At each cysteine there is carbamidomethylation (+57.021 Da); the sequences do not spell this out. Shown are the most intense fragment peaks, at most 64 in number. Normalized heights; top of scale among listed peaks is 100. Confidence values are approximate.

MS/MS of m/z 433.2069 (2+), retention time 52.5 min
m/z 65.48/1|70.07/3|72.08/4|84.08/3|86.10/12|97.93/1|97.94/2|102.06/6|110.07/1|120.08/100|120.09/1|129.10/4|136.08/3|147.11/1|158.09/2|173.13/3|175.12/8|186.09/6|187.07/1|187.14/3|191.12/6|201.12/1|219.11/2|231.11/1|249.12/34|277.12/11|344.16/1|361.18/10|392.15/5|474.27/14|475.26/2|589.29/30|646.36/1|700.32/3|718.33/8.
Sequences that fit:
1) FEDLGER, probability 99%
Modified residues: none
Molecular formula: C37H56N10O14
Theoretical neutral mass: 864.3977 Da
Intensity explained: 83%
Backbone bonds with an ion: 5 of 6
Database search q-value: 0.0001
Species: Nematostella vectensis
Peak identities:
mz,ion
86.10,immonium L/I
102.06,immonium E
120.08,immonium F
158.09,y1-NH3+
175.12,y1+
187.07,internal GE
249.12,a2+
277.12,b2+
344.16,y3-NH3+
361.18,y3+
392.15,b3+
474.27,y4+
589.29,y5+
700.32,y6-H2O+
718.33,y6+

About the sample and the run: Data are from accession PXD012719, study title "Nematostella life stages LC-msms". The sample analysed here came from Nematostella vectensis. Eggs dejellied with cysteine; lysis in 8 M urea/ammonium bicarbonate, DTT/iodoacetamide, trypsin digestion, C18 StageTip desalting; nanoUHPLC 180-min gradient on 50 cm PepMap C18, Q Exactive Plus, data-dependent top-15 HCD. The protease here was trypsin. Which fragmentation method? HCD.